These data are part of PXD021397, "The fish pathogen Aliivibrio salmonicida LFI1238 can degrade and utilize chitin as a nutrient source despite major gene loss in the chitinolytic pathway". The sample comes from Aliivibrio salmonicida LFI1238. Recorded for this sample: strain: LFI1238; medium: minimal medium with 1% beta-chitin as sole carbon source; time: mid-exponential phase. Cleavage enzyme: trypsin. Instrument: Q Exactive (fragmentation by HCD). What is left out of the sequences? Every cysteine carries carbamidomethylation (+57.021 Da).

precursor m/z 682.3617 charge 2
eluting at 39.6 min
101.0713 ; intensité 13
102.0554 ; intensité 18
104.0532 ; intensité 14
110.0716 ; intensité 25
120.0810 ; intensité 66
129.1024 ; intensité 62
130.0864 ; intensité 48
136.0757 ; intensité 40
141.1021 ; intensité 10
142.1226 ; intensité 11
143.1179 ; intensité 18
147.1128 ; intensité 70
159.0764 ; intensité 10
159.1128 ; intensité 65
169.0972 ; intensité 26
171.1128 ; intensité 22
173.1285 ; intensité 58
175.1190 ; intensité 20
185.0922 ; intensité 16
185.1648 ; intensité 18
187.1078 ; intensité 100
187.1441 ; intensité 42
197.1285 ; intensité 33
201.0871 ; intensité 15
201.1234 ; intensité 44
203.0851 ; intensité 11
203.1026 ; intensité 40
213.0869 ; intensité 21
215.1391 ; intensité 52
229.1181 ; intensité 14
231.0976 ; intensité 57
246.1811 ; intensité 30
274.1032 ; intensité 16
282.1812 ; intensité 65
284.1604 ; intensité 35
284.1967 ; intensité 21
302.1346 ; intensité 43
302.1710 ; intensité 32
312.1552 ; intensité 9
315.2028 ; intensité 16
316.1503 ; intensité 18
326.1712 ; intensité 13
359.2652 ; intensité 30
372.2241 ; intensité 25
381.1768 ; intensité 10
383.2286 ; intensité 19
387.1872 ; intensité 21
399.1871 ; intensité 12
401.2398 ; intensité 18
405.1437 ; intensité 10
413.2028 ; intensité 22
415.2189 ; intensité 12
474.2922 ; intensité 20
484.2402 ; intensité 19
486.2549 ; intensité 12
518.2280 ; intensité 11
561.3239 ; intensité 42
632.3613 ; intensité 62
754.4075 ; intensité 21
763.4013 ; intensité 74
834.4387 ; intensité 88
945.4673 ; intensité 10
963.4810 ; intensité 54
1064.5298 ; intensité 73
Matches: {"VSITEAMASDLVK": 0.99}
Mods: none; Formula: C58H102N14O21S; Theoretical neutral mass: 1362.7065 Da; Error: +1.7 ppm; Matched intensity: 78%; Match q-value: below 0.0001; Protein's organism: Aliivibrio salmonicida; Order taken from the database: V1-S2
Matched peaks: [(187.11, "b2"), (834.44, "y8"), (763.40, "y7"), (1064.53, "y10"), (147.11, "y1"), (282.18, "b3-18"), (159.11, "a2"), (129.10, "y1-18"), (632.36, "y6"), (173.13, "internal-SI-28"), (231.10, "internal-TE"), (963.48, "y9"), (215.14, "internal-IT"), (130.09, "y1-17"), (201.12, "internal-SI"), (302.13, "internal-TEA"), (187.14, "internal-IT-28"), (561.32, "y5"), (203.10, "internal-TE-28"), (284.16, "internal-SIT-18"), (197.13, "internal-IT-18"), (302.17, "internal-SIT"), (359.27, "y3"), (246.18, "y2"), (169.10, "b2-18"), (213.09, "internal-TE-18"), (387.19, "internal-ASDL"), (474.29, "y4"), (383.23, "b4-18"), (401.24, "b4"), (316.15, "internal-SDL"), (102.06, "imm E"), (274.10, "internal-ASD"), (201.09, "internal-EA"), (104.05, "imm M"), (229.12, "internal-DL"), (415.22, "internal-ITEA"), (203.09, "internal-AM"), (159.08, "internal-AS"), (405.14, "internal-MASD"), (945.47, "y9-18")]